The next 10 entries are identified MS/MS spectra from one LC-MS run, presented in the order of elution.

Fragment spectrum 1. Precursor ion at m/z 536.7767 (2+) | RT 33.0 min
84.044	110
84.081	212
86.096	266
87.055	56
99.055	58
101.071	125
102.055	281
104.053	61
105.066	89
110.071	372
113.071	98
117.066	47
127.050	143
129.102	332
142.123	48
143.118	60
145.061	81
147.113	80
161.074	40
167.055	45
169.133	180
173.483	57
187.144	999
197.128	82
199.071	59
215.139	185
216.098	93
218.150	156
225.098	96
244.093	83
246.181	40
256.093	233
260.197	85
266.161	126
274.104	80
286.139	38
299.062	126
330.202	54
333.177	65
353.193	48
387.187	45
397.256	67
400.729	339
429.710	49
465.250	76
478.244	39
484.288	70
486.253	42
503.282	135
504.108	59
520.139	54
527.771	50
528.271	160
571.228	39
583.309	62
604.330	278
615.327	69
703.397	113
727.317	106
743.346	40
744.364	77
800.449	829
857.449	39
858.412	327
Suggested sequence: TLNEMSHKL
How sure: 99%
PTMs: none; Formula: C45H77N13O15S; Protein: Magnesium transporter NIPA2 (NIPA2, Q8N8Q9); Position in protein: 138-146
Assigned peaks: 84.044 = imm. E-H2O | 84.081 = imm. K-NH3 | 86.096 = imm. L/I | 87.055 = imm. N | 102.055 = imm. E | 104.053 = imm. M | 110.071 = imm. H | 187.144 = a2 | 197.128 = b2-H2O | 215.139 = b2 | 260.197 = y2 | 353.193 = int. SHK | 397.256 = y3 | 429.710 = y7 2+ | 484.288 = y4 | 486.253 = y8 2+ | 527.771 = parent-H2O 2+ | 615.327 = y5 | 744.364 = y6 | 858.412 = y7

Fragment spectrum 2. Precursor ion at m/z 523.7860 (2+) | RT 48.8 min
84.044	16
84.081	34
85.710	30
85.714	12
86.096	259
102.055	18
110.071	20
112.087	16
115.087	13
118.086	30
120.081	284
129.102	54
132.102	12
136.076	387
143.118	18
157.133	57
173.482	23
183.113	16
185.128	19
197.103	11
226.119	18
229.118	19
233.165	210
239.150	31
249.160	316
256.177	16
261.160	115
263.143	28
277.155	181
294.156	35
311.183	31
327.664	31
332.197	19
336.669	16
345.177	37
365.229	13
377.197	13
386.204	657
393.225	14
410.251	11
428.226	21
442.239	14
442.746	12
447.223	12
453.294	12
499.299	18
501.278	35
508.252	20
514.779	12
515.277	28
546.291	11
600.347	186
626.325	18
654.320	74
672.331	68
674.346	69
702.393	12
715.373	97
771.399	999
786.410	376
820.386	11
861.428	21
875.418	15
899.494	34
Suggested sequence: FLADVRPQT
How sure: 99%
PTMs: none; Formula: C47H75N13O14; Protein: General transcription factor IIH subunit 1 (GTF2H1, P32780); Position in protein: 170-178
Assigned peaks: 84.044 = imm. Q-NH3 | 86.096 = imm. L/I | 102.055 = y1-H2O | 112.087 = imm. R-NH3 | 120.081 = imm. F | 233.165 = a2 | 261.160 = b2 | 332.197 = b3 | 345.177 = y3 | 442.239 = int. ADVR | 447.223 = b4 | 501.278 = y4 | 514.779 = parent-H2O 2+ | 515.277 = parent-NH3 2+ | 546.291 = b5 | 600.347 = y5 | 702.393 = b6 | 715.373 = y6 | 786.410 = y7 | 899.494 = y8

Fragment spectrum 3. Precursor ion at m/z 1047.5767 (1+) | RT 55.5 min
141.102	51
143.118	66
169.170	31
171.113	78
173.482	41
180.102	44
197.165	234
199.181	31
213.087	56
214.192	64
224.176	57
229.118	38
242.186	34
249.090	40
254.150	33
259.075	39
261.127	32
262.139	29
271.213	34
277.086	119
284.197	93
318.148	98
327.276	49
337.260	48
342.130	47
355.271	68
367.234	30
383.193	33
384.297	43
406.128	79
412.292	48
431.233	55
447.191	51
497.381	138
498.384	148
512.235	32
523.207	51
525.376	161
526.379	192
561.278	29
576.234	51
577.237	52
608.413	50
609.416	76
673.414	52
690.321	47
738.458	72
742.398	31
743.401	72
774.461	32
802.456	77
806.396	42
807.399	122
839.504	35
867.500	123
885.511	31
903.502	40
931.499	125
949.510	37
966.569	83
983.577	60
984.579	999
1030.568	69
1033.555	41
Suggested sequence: KIIGIM[Oxidation]EEV
How sure: 90%
PTMs: oxidation on M6; Formula: C46H82N10O15S; Protein: DNA mismatch repair protein Msh6 (MSH6, P52701); Position in protein: 870-878
Assigned peaks: 214.192 = a2 | 229.118 = y2-H2O | 242.186 = b2 | 327.276 = a3 | 355.271 = b3 | 384.297 = a4 | 412.292 = b4 | 497.381 = a5 | 523.207 = y4 | 525.376 = b5 | 608.413 = b6-CH4SO | 742.398 = y7-CH4SO | 806.396 = y7 | 983.577 = parent-CH4SO

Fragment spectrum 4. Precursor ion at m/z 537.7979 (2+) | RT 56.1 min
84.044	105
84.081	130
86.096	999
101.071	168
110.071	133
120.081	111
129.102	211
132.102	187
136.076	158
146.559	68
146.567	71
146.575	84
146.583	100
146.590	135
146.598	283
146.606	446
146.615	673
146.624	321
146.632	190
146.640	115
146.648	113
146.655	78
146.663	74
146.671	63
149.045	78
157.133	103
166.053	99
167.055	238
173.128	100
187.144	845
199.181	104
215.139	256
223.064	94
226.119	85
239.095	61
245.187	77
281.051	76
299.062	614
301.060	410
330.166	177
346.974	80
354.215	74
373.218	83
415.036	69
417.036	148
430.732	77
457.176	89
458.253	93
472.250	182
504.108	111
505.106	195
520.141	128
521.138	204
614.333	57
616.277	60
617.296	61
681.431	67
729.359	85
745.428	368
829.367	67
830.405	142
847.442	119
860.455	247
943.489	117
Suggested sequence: TLDPQKM[Oxidation]LL
How sure: 95%
PTMs: oxidation on M7; Formula: C47H83N11O15S; Protein: Protein FAM91A1 (FAM91A1, Q658Y4); Position in protein: 323-331
Assigned peaks: 84.044 = imm. Q-NH3 | 84.081 = imm. K-NH3 | 86.096 = imm. L/I | 101.071 = imm. Q | 132.102 = y1 | 187.144 = a2 | 215.139 = b2 | 245.187 = y2 | 330.166 = b3 | 354.215 = int. PQK | 373.218 = y6 2+ | 430.732 = y7 2+ | 472.250 = b8 2+ | 614.333 = int. PQKM[Oxidation]L | 681.431 = y6-CH4SO | 745.428 = y6 | 830.405 = b7 | 860.455 = y7 | 943.489 = b8

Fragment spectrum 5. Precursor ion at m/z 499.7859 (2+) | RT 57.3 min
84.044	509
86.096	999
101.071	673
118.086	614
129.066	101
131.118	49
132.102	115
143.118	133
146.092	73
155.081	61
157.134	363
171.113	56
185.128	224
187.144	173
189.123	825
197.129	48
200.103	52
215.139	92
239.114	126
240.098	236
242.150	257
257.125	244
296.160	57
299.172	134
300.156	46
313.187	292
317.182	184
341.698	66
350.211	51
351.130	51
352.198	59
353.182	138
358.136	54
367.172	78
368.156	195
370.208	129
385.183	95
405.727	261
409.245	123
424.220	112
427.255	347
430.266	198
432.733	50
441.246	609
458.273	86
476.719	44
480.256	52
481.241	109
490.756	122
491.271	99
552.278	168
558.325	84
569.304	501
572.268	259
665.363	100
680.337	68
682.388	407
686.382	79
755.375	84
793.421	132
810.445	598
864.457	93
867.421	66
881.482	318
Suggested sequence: ALQQQLQAV
How sure: 99%
PTMs: none; Formula: C43H75N13O14; Protein: SWI/SNF-related matrix-associated actin-dependent regulator of chromatin subfamily E member 1-related (HMG20B, Q9P0W2); Position in protein: 247-255
Assigned peaks: 84.044 = imm. Q-NH3 | 86.096 = imm. L/I | 101.071 = imm. Q | 118.086 = y1 | 157.134 = a2 | 171.113 = y2-H2O | 185.128 = b2 | 189.123 = y2 | 200.103 = int. QA | 242.150 = int. LQ | 257.125 = int. QQ | 296.160 = b3-NH3 | 299.172 = y3-H2O | 300.156 = y3-NH3 | 313.187 = b3 | 317.182 = y3 | 370.208 = int. LQQ | 385.183 = int. QQQ | 424.220 = b4-NH3 | 430.266 = y4 | 441.246 = b4 | 491.271 = parent-NH3 2+ | 552.278 = b5-NH3 | 558.325 = y5 | 569.304 = b5 | 665.363 = b6-NH3 | 682.388 = b6 | 686.382 = y6 | 793.421 = b7-NH3 | 810.445 = b7 | 864.457 = b8-NH3 | 881.482 = b8

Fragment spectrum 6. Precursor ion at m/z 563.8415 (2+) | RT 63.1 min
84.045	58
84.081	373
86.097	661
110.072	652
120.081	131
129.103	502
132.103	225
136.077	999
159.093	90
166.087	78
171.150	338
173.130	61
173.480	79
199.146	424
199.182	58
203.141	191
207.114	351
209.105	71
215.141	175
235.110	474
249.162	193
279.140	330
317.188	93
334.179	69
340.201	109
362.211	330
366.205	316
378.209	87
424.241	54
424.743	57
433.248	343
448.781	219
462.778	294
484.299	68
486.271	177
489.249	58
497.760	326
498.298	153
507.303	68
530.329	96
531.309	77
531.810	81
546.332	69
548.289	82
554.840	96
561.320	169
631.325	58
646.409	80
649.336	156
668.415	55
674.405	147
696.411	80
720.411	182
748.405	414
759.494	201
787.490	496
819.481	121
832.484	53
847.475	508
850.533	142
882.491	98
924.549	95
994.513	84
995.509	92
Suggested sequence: YIQRLLHAL
How sure: 99%
PTMs: none; Formula: C53H87N15O12; Protein: Transportin-3 (TNPO3, Q9Y5L0); Position in protein: 368-376
Assigned peaks: 84.045 = imm. Q-NH3 | 86.097 = imm. L/I | 110.072 = imm. H | 132.103 = y1 | 136.077 = imm. Y | 203.141 = y2 | 249.162 = a2 | 340.201 = y3 | 462.778 = b7 2+ | 498.298 = b8 2+ | 554.840 = parent-H2O 2+ | 561.320 = b4 | 646.409 = a5 | 674.405 = b5 | 759.494 = a6 | 787.490 = b6 | 850.533 = y7 | 924.549 = b7

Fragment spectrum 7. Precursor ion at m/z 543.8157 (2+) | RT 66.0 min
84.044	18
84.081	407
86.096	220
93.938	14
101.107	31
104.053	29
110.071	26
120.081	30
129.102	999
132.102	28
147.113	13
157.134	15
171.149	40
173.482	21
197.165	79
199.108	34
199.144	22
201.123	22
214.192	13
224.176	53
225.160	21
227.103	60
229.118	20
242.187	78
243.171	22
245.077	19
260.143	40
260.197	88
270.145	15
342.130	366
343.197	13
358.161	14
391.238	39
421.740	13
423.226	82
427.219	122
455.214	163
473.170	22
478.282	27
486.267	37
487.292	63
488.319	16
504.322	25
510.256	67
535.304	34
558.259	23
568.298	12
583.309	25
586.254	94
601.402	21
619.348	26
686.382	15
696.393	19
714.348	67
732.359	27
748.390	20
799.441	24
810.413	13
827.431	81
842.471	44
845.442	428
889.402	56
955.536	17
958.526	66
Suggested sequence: KLPEDIMKL
How sure: 99%
PTMs: none; Formula: C49H87N11O14S; Protein: Interferon regulatory factor 1 (IRF1, P10914); Position in protein: 232-240
Assigned peaks: 84.044 = imm. E-H2O | 84.081 = imm. K-NH3 | 86.096 = imm. L/I | 101.107 = a1 | 104.053 = imm. M | 132.102 = y1 | 214.192 = a2 | 224.176 = b2-H2O | 225.160 = b2-NH3 | 242.187 = b2 | 243.171 = y2-NH3 | 260.197 = y2 | 342.130 = int. PED | 358.161 = int. EDI | 391.238 = y3 | 423.226 = y7 2+ | 455.214 = int. LPED | 487.292 = y4-NH3 | 504.322 = y4 | 535.304 = parent-NH3 2+ | 583.309 = b5 | 586.254 = int. PEDIM | 619.348 = y5 | 696.393 = b6 | 714.348 = int. PEDIMK | 748.390 = y6 | 799.441 = a7 | 810.413 = b7-NH3 | 827.431 = b7 | 845.442 = y7 | 955.536 = b8 | 958.526 = y8

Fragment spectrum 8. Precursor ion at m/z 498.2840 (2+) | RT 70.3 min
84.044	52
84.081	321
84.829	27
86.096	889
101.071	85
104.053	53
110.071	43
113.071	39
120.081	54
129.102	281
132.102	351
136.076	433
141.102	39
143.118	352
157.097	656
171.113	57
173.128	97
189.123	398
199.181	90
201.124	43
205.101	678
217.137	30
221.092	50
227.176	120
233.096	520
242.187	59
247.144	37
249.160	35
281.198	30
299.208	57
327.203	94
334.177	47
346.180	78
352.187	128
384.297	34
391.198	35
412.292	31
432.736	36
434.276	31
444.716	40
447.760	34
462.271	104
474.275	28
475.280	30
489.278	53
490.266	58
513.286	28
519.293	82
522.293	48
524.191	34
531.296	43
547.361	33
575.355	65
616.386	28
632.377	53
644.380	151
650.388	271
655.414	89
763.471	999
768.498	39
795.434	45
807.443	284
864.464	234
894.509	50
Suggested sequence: TMIKGLYGI
How sure: 99%
PTMs: none; Formula: C46H78N10O12S; Protein: L-lactate dehydrogenase A chain (LDHA, P00338); Position in protein: 275-283
Assigned peaks: 84.081 = imm. K-NH3 | 86.096 = imm. L/I | 104.053 = imm. M | 132.102 = y1 | 136.076 = imm. Y | 171.113 = y2-H2O | 189.123 = y2 | 205.101 = a2 | 221.092 = int. YG | 233.096 = b2 | 242.187 = int. IK | 299.208 = int. IKG | 334.177 = y3-H2O | 346.180 = b3 | 352.187 = y3 | 391.198 = int. GLYG | 412.292 = int. IKGL | 432.736 = b8 2+ | 447.760 = y8 2+ | 462.271 = int. KGLY | 474.275 = b4 | 489.278 = parent-H2O 2+ | 513.286 = b5-H2O | 522.293 = y5 | 531.296 = b5 | 616.386 = a6 | 644.380 = b6 | 650.388 = y6 | 763.471 = y7 | 807.443 = b7 | 864.464 = b8 | 894.509 = y8

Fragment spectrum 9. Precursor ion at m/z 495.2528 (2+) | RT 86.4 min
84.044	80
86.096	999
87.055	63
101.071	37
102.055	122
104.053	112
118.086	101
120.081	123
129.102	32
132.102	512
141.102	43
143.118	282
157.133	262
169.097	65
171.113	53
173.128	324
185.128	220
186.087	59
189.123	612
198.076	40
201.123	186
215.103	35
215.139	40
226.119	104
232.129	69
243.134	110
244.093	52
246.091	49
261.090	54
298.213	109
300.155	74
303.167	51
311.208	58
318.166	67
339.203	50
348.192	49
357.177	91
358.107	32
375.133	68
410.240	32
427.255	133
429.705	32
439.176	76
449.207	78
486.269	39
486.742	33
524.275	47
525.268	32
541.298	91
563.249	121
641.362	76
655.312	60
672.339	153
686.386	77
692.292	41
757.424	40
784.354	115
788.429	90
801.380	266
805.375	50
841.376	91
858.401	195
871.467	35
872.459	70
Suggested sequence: ALLENMEGL
How sure: 99%
PTMs: none; Formula: C42H72N10O15S; Protein: Coatomer subunit zeta-1 (COPZ1, P61923); Position in protein: 113-121
Assigned peaks: 84.044 = imm. E-H2O | 86.096 = imm. L/I | 87.055 = imm. N | 102.055 = imm. E | 104.053 = imm. M | 132.102 = y1 | 157.133 = a2 | 171.113 = y2-H2O | 185.128 = b2 | 189.123 = y2 | 215.139 = int. LE-CO | 243.134 = int. LE | 244.093 = int. EN | 246.091 = int. NM | 261.090 = int. ME | 298.213 = b3 | 300.155 = y3-H2O | 318.166 = y3 | 357.177 = int. LEN | 375.133 = int. ENM | 427.255 = b4 | 449.207 = y4 | 486.742 = parent-NH3 2+ | 524.275 = b5-NH3 | 541.298 = b5 | 563.249 = y5 | 655.312 = b6-NH3 | 672.339 = b6 | 692.292 = y6 | 784.354 = b7-NH3 | 801.380 = b7 | 805.375 = y7 | 841.376 = b8-NH3 | 858.401 = b8
Probable co-eluting peptide: TVFPAGLANV/2 at m/z 494.78, with 118.086 = y1 | 201.123 = b2 | 232.129 = y2 | 303.167 = y3 | 348.192 = b3 | 641.362 = y7 | 686.386 = b7 | 757.424 = b8 | 788.429 = y8 | 871.467 = b9

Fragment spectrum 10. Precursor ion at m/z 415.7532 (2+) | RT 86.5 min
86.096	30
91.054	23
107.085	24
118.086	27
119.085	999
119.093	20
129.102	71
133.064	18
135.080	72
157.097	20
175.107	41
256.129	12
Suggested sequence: GVSSVLLGV
How sure: 90%
PTMs: none; Formula: C37H67N9O12; Protein: Voltage-gated potassium channel subunit beta-3 (KCNAB3, O43448); Position in protein: 357-365
Assigned peaks: 86.096 = imm. L/I | 118.086 = y1 | 129.102 = a2 | 157.097 = b2 | 175.107 = y2

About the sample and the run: The sample comes from Homo sapiens. Conditions of this sample: run type: fraction series; strain: SK-N-MC expressing HLA-A*02:01; material: cells; health: Ewing sarcoma; treatment: interferon gamma; dose: 100 IU/mL; time: 24 h; extract: HLA class I peptides (bb7.2 immunoprecipitation); fraction: 5. Was there a digestion step? No, the peptides were measured without protease treatment. Peptides were fragmented with HCD and the spectra were recorded on Orbitrap Fusion.